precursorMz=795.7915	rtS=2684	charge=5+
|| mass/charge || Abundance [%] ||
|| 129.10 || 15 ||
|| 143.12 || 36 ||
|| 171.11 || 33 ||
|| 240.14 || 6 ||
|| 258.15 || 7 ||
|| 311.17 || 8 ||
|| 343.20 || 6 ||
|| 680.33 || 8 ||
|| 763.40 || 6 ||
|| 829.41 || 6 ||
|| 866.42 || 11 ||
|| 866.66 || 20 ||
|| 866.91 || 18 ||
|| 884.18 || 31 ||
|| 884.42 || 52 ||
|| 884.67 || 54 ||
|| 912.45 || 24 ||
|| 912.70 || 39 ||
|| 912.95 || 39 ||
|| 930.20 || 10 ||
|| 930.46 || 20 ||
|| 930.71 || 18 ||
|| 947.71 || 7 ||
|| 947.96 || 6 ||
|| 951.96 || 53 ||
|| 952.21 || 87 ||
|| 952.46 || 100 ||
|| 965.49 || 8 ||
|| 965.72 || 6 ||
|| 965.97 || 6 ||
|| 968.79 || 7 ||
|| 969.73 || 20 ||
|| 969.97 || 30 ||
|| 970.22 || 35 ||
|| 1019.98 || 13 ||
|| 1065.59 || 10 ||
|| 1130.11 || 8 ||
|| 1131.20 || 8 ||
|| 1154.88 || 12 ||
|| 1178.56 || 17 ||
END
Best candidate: VASAIAAEETKYEASTWKHEDLAREFYDLMTGWR
Estimated confidence: 90%
PTMs: none | Molecular formula: C178H264N46O56S | Intensity explained: 18% | Backbone bonds with an ion: 9 of 33 | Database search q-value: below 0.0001 | From protein: Vitamin B12-dependent ribonucleotide reductase (DVU_3379, Q725P5) | Position in protein: 72-105 | Residues the ladder does not order: V1-A2, A4-I5, E8-K11, Y12-K18, H19-D21, L22-D28, L29-R34
What each peak is:
- y6, 763.40
- y13²⁺, 829.41
- y16²⁺, 1019.98
- y16³⁺, 680.33
- y23³⁺, 968.79
- y27³⁺, 1131.20
- y28³⁺, 1154.88
- y29³⁺, 1178.56
- b2, 171.11
- b3, 258.15
- b3-H2O, 240.14
- b4-H2O, 311.17
- a2, 143.12

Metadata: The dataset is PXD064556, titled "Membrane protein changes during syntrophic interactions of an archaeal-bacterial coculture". The study covers Nitratidesulfovibrio vulgaris str. Hildenborough and Methanococcus maripaludis S2. Experimental condition: material: whole cells; medium: CCMA medium, anaerobic, 37 °C; time: stationary phase. The proteins were cleaved with trypsin. Instrument: Orbitrap Exploris 480; fragmentation: HCD.